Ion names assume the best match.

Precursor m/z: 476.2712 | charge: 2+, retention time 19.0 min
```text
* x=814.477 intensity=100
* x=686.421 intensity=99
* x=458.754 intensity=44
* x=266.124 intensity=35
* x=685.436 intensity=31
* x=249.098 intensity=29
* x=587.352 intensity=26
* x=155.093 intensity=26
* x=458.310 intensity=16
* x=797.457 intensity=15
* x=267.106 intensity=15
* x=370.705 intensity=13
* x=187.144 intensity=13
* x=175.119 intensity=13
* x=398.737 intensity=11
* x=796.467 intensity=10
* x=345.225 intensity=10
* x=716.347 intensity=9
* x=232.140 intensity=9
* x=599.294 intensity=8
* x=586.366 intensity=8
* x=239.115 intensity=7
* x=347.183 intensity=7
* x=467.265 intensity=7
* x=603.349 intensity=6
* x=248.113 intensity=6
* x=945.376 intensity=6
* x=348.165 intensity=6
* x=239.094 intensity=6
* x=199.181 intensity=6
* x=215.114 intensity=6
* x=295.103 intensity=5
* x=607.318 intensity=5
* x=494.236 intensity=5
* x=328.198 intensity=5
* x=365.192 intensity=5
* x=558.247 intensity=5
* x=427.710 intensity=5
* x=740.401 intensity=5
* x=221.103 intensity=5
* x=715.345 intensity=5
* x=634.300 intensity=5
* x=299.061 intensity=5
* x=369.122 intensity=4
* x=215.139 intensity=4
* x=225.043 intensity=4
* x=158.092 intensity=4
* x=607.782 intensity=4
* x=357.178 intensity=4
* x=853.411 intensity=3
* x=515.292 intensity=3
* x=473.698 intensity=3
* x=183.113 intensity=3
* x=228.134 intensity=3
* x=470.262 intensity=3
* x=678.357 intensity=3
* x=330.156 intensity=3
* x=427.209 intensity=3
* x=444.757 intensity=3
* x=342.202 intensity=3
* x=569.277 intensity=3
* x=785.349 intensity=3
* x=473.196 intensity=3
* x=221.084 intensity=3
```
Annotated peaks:
* 175.119 = y1
* 232.140 = y2
* 345.225 = y3
* 458.310 = y4
* 587.352 = y5
* 686.421 = y6
* 814.477 = y7
* 266.124 = b2
* 365.192 = b3
* 494.236 = b4
* 607.318 = b5
* 158.092 = y1-NH3
* 215.114 = y2-NH3
* 328.198 = y3-NH3
* 797.457 = y7-NH3
* 248.113 = b2-H2O
* 249.098 = b2-NH3
* 347.183 = b3-H2O
* 348.165 = b3-NH3
* 467.265 = p-H2O++
* 228.134 = int(QV)
* 342.202 = int(VQ[Deamidated]L)
* 357.178 = int(QVQ[Deamidated])
* 470.262 = int(QVQ[Deamidated]L)
Best match: HQVQ[Deamidated]LLGR - near certain
Mods: deamidation on Q4 | Bonds covered: 7 of 7 | Source protein: Probable ATP-dependent RNA helicase DDX23 (DDX23, Q9BUQ8) | Taxon: Homo sapiens | Measured neutral mass: 950.528 Da

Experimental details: Origin (species): Homo sapiens. The sample: run type: fraction series; strain: Jurkat; material: cell lysate; extract: ubiquitinated peptides (COFRADIC enrichment); method: Q Exactive. For digestion, trypsin was used. Method used for fragmentation: HCD.